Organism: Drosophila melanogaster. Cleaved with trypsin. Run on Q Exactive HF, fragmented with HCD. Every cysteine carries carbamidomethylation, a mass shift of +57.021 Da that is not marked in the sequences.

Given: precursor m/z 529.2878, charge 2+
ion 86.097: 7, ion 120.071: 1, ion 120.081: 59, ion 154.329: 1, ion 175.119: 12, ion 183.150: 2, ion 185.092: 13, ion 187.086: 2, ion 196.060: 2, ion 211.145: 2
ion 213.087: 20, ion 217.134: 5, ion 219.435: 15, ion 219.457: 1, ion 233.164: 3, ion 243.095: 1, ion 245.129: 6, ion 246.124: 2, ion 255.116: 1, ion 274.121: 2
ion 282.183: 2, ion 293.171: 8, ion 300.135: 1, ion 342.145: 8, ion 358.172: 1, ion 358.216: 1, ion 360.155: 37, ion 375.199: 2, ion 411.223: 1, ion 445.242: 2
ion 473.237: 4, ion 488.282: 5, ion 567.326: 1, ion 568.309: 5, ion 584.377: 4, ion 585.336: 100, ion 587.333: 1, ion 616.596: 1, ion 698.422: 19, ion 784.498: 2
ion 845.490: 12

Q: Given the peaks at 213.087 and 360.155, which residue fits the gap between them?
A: A gap of 147.068 fits phenylalanine (F), residue mass 147.068.

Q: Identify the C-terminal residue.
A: R, arginine.

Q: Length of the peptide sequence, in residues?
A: 9 amino acid residues.

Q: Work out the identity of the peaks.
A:
86.097 → L/I immonium
120.081 → F immonium
175.119 → y1
183.150 → internal LP-CO
185.092 → a2
211.145 → internal LP
213.087 → b2
217.134 → internal PF-CO
245.129 → internal PF
282.183 → internal PLA
293.171 → y5++
342.145 → b3-H2O
358.172 → y3-NH3
360.155 → b3
375.199 → y3
411.223 → internal PLAE
445.242 → a4
473.237 → b4
488.282 → y4
567.326 → y5-H2O
568.309 → y5-NH3
585.336 → y5
698.422 → y6
845.490 → y7

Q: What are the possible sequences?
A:
1. DPFLPLAER, 0.99

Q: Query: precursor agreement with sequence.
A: Expected m/z 529.2875; deviation +0.6 ppm.

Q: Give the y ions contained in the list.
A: y1, y3, y4, y5, y6 and y7.